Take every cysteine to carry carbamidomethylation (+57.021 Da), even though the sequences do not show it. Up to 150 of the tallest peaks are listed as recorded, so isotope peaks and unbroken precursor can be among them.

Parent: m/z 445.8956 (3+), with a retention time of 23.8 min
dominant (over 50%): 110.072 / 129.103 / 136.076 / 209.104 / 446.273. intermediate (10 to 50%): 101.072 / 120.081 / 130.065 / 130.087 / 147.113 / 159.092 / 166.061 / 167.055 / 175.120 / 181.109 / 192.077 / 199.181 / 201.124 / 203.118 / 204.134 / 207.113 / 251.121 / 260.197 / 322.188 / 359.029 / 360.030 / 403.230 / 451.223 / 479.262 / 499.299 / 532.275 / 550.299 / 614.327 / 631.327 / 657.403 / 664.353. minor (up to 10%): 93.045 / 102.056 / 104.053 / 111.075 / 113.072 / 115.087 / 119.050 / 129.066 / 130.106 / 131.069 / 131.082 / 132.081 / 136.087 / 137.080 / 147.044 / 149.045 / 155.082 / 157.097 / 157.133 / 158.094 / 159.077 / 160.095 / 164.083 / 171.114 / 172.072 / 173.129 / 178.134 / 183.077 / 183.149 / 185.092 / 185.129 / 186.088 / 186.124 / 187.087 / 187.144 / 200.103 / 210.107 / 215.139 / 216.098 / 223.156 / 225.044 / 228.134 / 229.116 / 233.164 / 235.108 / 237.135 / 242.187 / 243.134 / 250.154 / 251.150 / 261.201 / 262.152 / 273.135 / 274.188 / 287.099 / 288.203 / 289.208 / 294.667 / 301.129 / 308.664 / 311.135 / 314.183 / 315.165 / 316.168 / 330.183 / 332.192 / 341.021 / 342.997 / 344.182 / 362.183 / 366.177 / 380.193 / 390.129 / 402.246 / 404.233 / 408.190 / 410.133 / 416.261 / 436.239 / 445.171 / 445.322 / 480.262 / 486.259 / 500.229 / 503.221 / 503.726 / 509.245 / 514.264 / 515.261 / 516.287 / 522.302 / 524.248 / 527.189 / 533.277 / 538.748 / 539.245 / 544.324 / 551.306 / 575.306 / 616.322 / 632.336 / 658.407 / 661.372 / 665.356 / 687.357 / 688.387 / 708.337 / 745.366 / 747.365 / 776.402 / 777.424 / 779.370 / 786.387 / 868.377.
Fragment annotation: 147.113: y1; 260.197: y2; 486.259: y4; 786.387: y6; 209.104: b2; 322.188: b3; 550.299: b5; 687.357: b6; 344.182: b6^2; 538.748: b9^2; 129.103: y1-18; 130.087: y1-17; 242.187: y2-18; 181.109: a2; 522.302: a5; 362.183: int. HLE-18; 366.177: int. EVH; 380.193: int. HLE; 390.129: int. YQ[-17.0265]D; 479.262: int. HLEV; 527.189: int. HYQ[-17.0265]D; 102.056: imm. E; 110.072: imm. H; 136.076: imm. Y; 111.075: imm. H 13C; 130.106: y1-18 13C; 137.080: imm. Y 13C; 210.107: b2 13C; 261.201: y2 13C; 480.262: int. HLEV 13C; 539.245: b9^2 13C; 551.306: b5 13C
Assignment: AHLEVHYQ[-17.0265]DLK
Reliability: 70%

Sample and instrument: Enzyme used for proteolysis: trypsin. The fragments were produced by HCD.